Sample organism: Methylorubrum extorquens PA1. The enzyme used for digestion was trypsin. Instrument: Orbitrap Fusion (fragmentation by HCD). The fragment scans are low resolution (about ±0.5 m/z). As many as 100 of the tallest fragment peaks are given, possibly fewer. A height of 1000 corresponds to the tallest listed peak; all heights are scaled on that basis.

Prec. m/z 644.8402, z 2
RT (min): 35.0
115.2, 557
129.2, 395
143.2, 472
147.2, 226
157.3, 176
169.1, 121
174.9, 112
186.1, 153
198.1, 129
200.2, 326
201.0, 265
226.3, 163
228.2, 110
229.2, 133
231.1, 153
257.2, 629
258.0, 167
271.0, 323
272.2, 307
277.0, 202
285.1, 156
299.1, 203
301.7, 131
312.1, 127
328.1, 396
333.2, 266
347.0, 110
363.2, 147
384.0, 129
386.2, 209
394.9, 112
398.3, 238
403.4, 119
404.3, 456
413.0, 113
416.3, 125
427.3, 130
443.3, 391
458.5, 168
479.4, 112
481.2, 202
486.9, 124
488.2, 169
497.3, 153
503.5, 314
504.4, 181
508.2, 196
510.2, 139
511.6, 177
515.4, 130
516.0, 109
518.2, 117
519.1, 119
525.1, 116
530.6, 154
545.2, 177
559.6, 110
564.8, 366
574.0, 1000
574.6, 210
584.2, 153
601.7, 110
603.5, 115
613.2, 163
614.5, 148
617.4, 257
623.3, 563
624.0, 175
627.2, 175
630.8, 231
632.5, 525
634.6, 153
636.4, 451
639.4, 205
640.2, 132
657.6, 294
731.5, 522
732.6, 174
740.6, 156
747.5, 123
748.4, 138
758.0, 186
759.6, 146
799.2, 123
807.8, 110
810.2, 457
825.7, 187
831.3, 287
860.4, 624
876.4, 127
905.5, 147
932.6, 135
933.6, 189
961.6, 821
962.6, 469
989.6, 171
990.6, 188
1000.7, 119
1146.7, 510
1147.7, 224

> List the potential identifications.
1. [+43.0058]-VGGATEVEVKEK, probability 0.90

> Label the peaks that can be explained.
y11++ at 574.0, y8 at 961.6, b3 at 257.2, y7 at 860.4, a1 at 115.2, y5 at 632.5, y6 at 731.5, y11 at 1146.7, b1 at 143.2, y8 M+1 at 962.6, y3 at 404.3, b4 at 328.1, y1-H2O at 129.2, b2 at 200.2, y4 at 503.5, b7 at 657.6, y1 at 147.2, y11 M+1 at 1147.7, b7-H2O at 639.4, y6 M+1 at 732.6, a3 at 229.2

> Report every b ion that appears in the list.
b1, b2, b3, b4 and b7.